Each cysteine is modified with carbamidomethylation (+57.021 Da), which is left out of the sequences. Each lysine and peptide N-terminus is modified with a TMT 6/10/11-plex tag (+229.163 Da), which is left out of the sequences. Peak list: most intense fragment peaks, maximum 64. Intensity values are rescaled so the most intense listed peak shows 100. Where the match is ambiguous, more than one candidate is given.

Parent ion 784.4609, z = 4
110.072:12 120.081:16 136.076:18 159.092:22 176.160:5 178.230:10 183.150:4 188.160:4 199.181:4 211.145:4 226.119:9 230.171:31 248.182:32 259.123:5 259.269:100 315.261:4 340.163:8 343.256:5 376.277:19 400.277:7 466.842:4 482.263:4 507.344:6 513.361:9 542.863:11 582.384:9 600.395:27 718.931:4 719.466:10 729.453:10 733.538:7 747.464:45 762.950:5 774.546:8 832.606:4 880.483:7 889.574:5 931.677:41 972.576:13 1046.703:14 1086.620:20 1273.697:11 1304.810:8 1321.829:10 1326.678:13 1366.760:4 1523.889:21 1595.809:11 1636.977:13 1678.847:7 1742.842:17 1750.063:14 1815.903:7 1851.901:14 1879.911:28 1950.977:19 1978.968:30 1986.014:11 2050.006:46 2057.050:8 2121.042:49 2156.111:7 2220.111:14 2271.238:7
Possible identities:
  LGLSFPQNWLLLSDQFN(+0.98)VVKK: 0.99
Mods: deamidation on N17; Elemental formula: C140[13C]12H239N30[15N]3O37; Monoisotopic mass: 3133.8148 Da; Bonds covered: 17 of 20; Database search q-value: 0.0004; Precursor neutral mass: 3133.814 Da
Fragment matches: 120.081 Imm-F, 159.092 Imm-W, 230.171 intact tag, 315.261 a1, 340.163 int(PQN), 343.256 b1, 376.277 y1, 400.277 b2, 513.361 b3, 582.384 b4-H2O, 600.395 b4, 718.931 y8++, 719.466 a5, 729.453 b5-H2O, 733.538 y2, 747.464 b5, 832.606 y3, 931.677 y4, 972.576 b7, 1046.703 y5, 1086.620 b8, 1304.810 y7-NH3, 1321.829 y7, 1523.889 y9, 1636.977 y10, 1750.063 y11

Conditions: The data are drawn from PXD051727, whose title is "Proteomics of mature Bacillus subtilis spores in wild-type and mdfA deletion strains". The sample analysed here came from Bacillus subtilis PY79. Recorded for this sample: strain: PY79; material: mature spores; extract: high pH reversed-phase peptide fraction; fraction: 8. Peptides were generated by digestion with trypsin. Tandem mass spectra were obtained on Orbitrap Fusion.